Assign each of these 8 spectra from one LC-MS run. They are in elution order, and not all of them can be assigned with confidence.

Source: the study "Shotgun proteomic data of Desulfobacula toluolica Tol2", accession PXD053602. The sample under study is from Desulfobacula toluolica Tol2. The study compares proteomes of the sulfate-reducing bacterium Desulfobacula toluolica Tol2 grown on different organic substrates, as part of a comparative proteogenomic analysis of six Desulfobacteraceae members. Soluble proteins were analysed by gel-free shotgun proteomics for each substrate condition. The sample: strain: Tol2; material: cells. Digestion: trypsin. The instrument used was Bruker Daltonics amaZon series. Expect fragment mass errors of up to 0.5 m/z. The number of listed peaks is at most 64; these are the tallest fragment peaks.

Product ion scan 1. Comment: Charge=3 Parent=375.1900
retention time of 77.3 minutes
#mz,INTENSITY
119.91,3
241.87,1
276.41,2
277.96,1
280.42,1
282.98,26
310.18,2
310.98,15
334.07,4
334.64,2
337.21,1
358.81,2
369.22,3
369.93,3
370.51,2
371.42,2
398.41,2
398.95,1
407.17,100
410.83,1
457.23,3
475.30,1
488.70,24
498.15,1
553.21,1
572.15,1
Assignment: FYIKDFYK, fairly confident
Elemental formula: C58H78N10O13
Bonds covered: 4 of 7
Protein's organism: Desulfobacula toluolica
Ion assignments: a2+ 282.98, y2+ 310.18, b2+ 310.98, b5++ 334.07, precursor-H2O+++ 369.22, y6++ 407.17, y3+ 457.23, y7++ 488.70

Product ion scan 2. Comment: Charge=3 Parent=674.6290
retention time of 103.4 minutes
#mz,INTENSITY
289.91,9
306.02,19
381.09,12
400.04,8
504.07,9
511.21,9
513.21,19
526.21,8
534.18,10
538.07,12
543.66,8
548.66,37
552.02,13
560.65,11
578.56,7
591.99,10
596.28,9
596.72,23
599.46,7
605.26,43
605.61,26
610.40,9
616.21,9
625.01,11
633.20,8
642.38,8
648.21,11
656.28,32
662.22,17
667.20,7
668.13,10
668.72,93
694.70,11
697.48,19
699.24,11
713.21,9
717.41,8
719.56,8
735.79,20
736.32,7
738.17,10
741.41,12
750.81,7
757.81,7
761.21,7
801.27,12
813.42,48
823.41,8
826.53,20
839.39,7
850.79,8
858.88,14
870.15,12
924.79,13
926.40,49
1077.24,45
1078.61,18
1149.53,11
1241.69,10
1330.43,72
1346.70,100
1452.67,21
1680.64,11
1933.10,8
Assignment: EHSDKELDAAIFNMDMR, confident
Elemental formula: C84H132N24O30S2
Bonds covered: 9 of 16
Protein's organism: Desulfobacula toluolica
Ion assignments: y2+ 306.02, b9-H2O++ 504.07, b9++ 513.21, y4-H2O+ 534.18, b10++ 548.66, y4+ 552.02, y10++ 591.99, b11-H2O++ 596.28, b11++ 605.26, y5-H2O+ 648.21, precursor-H2O+++ 668.72, y12++ 713.21, b13++ 735.79, b14++ 801.27, y6+ 813.42, b7+ 839.39, b15++ 858.88, b16++ 924.79, y7+ 926.40, b13-H2O+ 1452.67

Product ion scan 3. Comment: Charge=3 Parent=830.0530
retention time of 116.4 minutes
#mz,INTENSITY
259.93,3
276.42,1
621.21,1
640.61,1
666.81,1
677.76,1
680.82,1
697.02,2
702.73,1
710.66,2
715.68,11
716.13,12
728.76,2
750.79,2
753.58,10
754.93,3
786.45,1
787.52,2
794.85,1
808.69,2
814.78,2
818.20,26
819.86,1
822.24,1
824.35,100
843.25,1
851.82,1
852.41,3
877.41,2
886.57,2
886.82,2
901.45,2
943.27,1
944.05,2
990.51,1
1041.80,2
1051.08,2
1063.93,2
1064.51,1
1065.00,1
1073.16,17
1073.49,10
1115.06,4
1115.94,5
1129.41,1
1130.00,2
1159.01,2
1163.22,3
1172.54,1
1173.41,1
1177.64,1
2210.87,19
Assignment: ETLPYLDHDKVYIDHMEELK, fairly confident
Elemental formula: C112H170N26O36S
Bonds covered: 5 of 19
Protein's organism: Desulfobacula toluolica
Ion assignments: y17+++ 716.13, y18+++ 753.58, y19+++ 787.52, precursor-H2O+++ 824.35, b14++ 852.41, y14-H2O++ 877.41, y17++ 1073.16, b18++ 1115.06, y18++ 1130.00, b18-H2O+ 2210.87

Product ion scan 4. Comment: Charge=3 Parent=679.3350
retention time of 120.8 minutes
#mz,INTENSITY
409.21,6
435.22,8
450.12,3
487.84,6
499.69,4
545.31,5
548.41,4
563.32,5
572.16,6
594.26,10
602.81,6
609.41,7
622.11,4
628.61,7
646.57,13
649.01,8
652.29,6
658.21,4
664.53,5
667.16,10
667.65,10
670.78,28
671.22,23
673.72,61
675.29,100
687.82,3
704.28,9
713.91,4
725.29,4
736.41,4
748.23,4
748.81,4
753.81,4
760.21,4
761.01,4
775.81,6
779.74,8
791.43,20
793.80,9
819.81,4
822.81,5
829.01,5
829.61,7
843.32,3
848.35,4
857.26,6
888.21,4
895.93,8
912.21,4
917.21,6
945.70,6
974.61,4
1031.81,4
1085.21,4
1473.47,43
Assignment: AAAQGDGTFENPSQVIGFVK, fairly confident
Elemental formula: C90H138N24O30
Bonds covered: 8 of 19
Protein's organism: Desulfobacula toluolica
Ion assignments: y9++ 487.84, y5+ 563.32, y11++ 609.41, precursor-H2O+++ 673.72, b14++ 687.82, a9+ 791.43, b16++ 793.80, b18++ 895.93, y17++ 912.21, b19++ 945.70, y9+ 974.61, b15+ 1473.47

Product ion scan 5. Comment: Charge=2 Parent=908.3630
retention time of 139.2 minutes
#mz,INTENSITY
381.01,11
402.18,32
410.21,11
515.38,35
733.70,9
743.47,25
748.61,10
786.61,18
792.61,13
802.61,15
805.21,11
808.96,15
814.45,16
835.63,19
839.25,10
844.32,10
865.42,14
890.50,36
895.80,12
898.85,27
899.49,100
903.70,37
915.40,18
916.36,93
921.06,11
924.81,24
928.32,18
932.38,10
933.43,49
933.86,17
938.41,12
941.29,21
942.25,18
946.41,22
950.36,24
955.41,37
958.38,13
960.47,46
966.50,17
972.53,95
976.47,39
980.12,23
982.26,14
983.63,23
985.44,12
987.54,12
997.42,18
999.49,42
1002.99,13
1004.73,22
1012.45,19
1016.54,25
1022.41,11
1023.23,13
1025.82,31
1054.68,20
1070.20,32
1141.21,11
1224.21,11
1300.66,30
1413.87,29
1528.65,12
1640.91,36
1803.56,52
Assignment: unknown

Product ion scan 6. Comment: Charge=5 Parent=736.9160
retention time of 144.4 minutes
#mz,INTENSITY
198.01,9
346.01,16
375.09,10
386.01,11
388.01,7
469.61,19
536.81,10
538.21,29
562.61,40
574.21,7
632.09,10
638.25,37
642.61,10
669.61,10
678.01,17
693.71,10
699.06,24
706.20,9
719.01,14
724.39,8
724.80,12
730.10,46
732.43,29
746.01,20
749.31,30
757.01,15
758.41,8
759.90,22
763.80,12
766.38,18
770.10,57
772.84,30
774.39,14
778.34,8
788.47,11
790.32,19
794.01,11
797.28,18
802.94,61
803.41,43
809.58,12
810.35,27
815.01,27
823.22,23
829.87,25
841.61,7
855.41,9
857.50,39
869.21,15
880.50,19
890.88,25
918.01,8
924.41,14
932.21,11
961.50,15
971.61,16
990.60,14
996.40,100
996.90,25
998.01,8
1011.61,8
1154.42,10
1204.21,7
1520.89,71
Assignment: no peptide assigned

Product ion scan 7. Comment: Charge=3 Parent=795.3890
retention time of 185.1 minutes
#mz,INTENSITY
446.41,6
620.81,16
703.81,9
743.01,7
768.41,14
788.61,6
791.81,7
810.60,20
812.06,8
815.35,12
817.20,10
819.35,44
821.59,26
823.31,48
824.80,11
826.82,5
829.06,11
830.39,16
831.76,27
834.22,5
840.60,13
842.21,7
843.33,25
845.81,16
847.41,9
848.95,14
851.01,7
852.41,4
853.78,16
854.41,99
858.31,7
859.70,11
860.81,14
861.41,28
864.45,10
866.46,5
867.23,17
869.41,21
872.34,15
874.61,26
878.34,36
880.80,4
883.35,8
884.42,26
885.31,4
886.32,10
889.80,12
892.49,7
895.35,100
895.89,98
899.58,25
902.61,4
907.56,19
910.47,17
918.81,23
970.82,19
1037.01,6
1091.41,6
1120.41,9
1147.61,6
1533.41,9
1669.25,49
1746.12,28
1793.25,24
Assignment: no confident match

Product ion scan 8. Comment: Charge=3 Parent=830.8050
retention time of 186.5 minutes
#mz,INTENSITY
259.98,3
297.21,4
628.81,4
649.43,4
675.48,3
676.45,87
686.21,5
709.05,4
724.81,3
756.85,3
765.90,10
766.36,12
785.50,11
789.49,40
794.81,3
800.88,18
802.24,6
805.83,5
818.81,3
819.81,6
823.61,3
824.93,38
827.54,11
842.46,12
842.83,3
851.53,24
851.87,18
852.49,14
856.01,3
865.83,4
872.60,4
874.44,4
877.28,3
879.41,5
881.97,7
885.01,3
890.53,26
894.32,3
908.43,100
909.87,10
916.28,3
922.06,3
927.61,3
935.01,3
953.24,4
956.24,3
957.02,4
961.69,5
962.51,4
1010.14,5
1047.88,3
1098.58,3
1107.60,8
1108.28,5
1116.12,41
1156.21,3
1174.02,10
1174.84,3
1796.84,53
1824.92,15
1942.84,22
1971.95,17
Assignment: NPLHVLDSALLGADIATIPYGVLK, fairly confident
Elemental formula: C115H188N28O33
Bonds covered: 5 of 23
Protein's organism: Desulfobacula toluolica
Ion assignments: a3+ 297.21, y6+ 676.45, b14++ 709.05, b15++ 765.90, y7+ or b7+ 789.49, b16++ 800.88, precursor-H2O+++ 824.93, b17-H2O++ or y17-H2O++ 842.46, y17++ or b17++ 851.53, y8-H2O+ 872.60, y8+ 890.53, b18++ 908.43, y9+ 961.69, y9+ isotope 962.51, b22++ 1116.12